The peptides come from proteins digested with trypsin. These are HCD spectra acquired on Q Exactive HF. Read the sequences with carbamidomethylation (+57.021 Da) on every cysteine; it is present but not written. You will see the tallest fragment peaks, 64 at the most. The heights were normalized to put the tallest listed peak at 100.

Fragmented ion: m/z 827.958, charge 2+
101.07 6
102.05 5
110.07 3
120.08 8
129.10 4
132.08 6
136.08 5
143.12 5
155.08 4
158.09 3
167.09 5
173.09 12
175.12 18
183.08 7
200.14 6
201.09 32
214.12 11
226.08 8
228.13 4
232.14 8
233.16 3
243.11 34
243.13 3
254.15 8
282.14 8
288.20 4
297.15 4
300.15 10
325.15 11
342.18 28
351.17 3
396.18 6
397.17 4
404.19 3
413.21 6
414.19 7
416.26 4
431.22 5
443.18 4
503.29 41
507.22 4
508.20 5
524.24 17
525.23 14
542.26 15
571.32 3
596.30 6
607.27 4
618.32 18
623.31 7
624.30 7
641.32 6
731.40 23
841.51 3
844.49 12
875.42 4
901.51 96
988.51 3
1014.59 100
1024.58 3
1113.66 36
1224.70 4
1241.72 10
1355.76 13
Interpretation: EAVNQVIGLLDSGALR
Reliability: 99%
Modified residues: none; Calculated mass: 1653.9050 Da; Share of listed intensity explained: 81%; Bond coverage: 13 of 15; Neutral mass: 1653.901 Da
Peak identities: 101.07 is Q immonium, 102.05 is a1, 158.09 is y1-17, 173.09 is a2, 175.12 is y1, 183.08 is b2-18, 200.14 is int. QV-28, 201.09 is b2, 214.12 is int. VN, 228.13 is int. QV, 243.11 is int. NQ, 282.14 is b3-18, 288.20 is y2, 300.15 is b3, 342.18 is int. VNQ, 396.18 is b4-18, 397.17 is b4-17, 414.19 is b4, 416.26 is y4, 503.29 is y5, 524.24 is b5-18, 525.23 is b5-17, 542.26 is b5, 618.32 is y6, 623.31 is b6-18, 624.30 is b6-17, 641.32 is b6, 731.40 is y7, 844.49 is y8, 901.51 is y9, 1014.59 is y10, 1113.66 is y11, 1241.72 is y12, 1355.76 is y13